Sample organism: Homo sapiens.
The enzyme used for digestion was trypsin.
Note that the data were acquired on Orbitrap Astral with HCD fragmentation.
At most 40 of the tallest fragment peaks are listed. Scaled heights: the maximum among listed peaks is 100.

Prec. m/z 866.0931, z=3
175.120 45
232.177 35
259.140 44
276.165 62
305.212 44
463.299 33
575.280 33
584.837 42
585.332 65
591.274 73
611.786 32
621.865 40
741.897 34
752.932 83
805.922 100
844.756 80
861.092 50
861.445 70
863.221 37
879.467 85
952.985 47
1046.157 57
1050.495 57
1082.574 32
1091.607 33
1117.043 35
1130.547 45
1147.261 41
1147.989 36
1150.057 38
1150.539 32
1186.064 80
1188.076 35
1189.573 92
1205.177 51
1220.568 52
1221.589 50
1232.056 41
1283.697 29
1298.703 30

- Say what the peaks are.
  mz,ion
175.120,y1+
276.165,y2+
591.274,y5+
585.332,b5++
741.897,b8++
805.922,b9++
879.467,b10++
952.985,b11++
259.140,y2-NH3+
844.756,p-CH4SO+++
305.212,tag ion

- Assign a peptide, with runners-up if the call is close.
  (tmtpro)-K(tmtpro)ESSETPDQFM(ox)TADETR
Probability: 99%